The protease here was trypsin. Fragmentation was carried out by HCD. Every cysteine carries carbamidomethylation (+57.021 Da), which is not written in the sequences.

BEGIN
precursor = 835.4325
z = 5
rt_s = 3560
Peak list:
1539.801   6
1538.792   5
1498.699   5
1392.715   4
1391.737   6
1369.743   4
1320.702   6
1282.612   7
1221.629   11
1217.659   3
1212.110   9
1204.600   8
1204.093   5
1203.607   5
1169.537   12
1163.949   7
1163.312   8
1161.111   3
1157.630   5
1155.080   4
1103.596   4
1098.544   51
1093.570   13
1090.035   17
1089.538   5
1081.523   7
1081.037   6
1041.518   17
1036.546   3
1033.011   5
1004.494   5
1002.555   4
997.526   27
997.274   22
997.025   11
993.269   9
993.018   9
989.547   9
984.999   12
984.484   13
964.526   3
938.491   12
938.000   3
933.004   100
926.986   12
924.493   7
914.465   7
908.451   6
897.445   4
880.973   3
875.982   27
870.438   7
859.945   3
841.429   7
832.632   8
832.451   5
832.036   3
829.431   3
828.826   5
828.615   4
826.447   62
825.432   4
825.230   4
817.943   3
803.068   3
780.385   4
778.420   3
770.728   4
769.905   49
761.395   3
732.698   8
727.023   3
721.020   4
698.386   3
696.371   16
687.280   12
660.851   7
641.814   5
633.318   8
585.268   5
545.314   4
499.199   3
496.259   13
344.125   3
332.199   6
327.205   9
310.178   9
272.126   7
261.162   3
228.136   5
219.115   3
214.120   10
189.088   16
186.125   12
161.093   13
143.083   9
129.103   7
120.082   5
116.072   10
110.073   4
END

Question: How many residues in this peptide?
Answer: 36 residues long.

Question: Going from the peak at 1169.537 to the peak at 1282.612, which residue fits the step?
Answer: It works out to 113.075, which fits leucine or isoleucine (L/I) (residue mass 113.084).

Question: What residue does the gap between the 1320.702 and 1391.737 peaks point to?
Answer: Between the peaks lies a gap of 71.035, matching alanine (A), for which the residue mass is 71.037.

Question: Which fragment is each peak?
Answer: y2 310.18 | y3 496.26 | y4 633.32 | y5 780.39 | y6 908.45 | y7 1036.55 | y8 1093.57 | y9 1221.63 | y10 1320.70 | y10++ 660.85 | y11 1391.74 | y11++ 696.37 | y12 1538.79 | y12++ 769.91 | y13++ 826.45 | y14++ 875.98 | y15++ 933.00 | y16++ 989.55 | y18++ 1103.60 | y19++ 1161.11 | y20++ 1217.66 | y24+++ 964.53 | b2 189.09 | b6 687.28 | b11 1169.54 | b11++ 585.27 | b12 1282.61 | b12++ 641.81 | b14 1498.70 | b16++ 870.44 | b17++ 926.99 | b18++ 984.48 | b19++ 1041.52 | b20++ 1098.54 | b20+++ 732.70 | b21++ 1155.08 | b22++ 1212.11 | b23+++ 841.43 | y1-H2O 129.10 | y9-NH3 1204.60 | y12-NH3++ 761.40 | y13-NH3++ 817.94 | y15-NH3++ 924.49 | b3-H2O 272.13 | b19-NH3++ 1033.01 | b20-H2O++ 1089.54 | b20-NH3++ 1090.04 | b22-NH3++ 1203.61 | a2 161.09 | parent-NH3^5 832.04 | int GK 186.13 | int NV 214.12 | int FA 219.12 | int NI 228.14 | int IF 261.16 | int INV 327.21 | int IFA 332.20 | int DNN 344.13 | int TMEH 499.20 | Imm-H 110.07 | Imm-F 120.08 | y12 isotope 1539.80

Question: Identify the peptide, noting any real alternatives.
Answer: STTMEHPSLGQLSEKLIDNNINVIFAVQGKQFHWYK
Reliability: near certain, 99%
Alternative assignments: -